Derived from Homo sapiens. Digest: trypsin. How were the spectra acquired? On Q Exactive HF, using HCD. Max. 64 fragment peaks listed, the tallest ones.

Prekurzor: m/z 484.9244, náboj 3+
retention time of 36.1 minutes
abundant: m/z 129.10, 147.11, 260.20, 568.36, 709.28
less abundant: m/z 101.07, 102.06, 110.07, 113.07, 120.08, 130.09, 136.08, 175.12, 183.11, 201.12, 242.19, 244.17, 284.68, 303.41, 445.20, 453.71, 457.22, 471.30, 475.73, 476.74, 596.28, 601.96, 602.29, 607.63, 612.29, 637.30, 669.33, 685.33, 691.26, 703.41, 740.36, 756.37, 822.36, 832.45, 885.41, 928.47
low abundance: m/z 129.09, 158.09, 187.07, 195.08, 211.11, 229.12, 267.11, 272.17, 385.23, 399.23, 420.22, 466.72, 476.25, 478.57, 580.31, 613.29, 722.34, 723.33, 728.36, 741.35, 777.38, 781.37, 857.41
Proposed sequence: (+57.02)-RNEIDAEPPAKR, possible, 50%
Marked peaks:
mz,ion
568.36,y5
685.33,b5
284.68,y5 2+
102.06,E immonium
175.12,y1
471.30,y4
756.37,b6
885.41,b7
457.22,b3
158.09,y1-NH3
857.41,a7